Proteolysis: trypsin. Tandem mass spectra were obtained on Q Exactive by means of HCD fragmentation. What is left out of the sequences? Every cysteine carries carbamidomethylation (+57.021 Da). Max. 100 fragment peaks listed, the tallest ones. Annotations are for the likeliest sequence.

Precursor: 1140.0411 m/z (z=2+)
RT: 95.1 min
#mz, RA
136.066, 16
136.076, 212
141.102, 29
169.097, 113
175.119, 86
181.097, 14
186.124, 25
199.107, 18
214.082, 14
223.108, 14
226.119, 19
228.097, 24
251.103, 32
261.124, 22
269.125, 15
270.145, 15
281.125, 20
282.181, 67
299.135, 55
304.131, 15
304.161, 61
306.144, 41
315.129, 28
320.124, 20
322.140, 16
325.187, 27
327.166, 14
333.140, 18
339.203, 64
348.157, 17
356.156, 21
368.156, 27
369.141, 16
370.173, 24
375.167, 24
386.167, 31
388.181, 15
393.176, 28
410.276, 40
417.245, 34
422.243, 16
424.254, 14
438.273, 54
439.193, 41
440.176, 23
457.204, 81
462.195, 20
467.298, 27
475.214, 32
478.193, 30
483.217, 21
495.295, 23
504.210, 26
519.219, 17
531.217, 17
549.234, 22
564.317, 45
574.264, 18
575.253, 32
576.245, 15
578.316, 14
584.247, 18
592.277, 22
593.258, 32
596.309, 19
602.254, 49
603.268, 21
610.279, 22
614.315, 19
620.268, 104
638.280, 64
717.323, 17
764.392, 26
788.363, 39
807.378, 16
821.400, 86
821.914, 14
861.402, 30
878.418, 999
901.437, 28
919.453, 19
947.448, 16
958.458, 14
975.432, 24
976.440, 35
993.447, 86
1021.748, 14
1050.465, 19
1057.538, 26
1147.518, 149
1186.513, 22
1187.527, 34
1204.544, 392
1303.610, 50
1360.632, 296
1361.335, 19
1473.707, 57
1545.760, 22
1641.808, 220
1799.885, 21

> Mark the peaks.
immonium Y 136.076, PA-CO internal 141.102, PA internal 169.097, y1 175.119, TP-H2O internal 181.097, TP internal 199.107, YS-CO internal 223.108, YS internal 251.103, TPA internal 270.145, PAI internal 282.181, AYS-H2O internal 304.131, y2 304.161, b3 306.144, AYS internal 322.140, GTPA internal 327.166, SSGT internal 333.140, PAIG internal 339.203, b4-H2O 375.167, b4 393.176, y3 417.245, PAIGV internal 438.273, b5-H2O 462.195, PAIGVG internal 495.295, b6-H2O 519.219, y4 564.317, a7 610.279, b7-H2O 620.268, b7 638.280, b8-H2O 717.323, b9-H2O 788.363, y6 821.400, y7-NH3 861.402, y7 878.418, b10-H2O 901.437, b10 919.453, b11-H2O 958.458, y8-H2O 975.432, y8 993.447, y9 1050.465, b12-H2O 1057.538, y10 1147.518, y11-NH3 1187.527, y11 1204.544, y12 1303.610, y13 1360.632, y14 1473.707, y16 1641.808, y18 1799.885

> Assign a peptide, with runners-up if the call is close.
AAYSSGTPAIGVGPGN[Deamidated]GPCFIER
Certainty: 99%
Not ruled out: -

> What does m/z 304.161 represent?
You are looking at y2 at m/z 304.161, which corresponds to the last 2 residues (ER), charge 1+.

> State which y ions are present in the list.
y1, y2, y3, y4, y6, y7, y8, y9, y10, y11, y12, y13, y14, y16 and y18.

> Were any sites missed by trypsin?
None present.

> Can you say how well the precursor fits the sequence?
The m/z should be 1140.0417 in theory, so the error is -0.5 ppm.